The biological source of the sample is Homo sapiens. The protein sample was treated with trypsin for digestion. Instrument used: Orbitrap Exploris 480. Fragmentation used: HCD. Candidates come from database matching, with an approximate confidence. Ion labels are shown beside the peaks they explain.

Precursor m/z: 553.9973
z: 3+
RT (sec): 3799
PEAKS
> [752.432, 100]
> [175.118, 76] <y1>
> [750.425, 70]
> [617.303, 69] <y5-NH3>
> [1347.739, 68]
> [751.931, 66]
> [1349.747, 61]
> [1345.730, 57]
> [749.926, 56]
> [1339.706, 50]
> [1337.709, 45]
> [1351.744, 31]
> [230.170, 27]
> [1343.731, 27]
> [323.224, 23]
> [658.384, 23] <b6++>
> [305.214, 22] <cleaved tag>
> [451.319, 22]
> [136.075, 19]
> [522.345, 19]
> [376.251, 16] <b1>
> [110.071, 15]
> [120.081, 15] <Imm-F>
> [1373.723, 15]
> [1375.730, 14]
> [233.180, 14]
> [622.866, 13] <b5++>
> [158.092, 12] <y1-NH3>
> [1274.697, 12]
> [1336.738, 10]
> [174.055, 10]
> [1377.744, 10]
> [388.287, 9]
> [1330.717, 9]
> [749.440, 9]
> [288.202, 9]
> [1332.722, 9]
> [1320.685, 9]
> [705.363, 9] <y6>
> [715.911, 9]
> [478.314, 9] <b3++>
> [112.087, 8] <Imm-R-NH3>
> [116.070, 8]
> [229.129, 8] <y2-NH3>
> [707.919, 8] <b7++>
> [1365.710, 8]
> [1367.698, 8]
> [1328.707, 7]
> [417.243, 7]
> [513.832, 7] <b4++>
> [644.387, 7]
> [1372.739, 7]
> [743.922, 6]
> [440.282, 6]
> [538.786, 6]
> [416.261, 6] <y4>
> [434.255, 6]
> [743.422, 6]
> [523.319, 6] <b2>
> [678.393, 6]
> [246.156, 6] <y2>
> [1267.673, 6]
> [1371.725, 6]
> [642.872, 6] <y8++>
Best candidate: (tmtpro)-AFK(tmtpro)AW(diox)AVAR, 90%
Modifications: a TMTpro tag on the N-terminus, a TMTpro tag on K3 and dioxidation on W5
Precursor error: -3.2 ppm
Matched intensity: 24%
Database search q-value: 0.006
Taxon: Homo sapiens
Observed mass: 1658.970 Da
Stretches of unproven order: none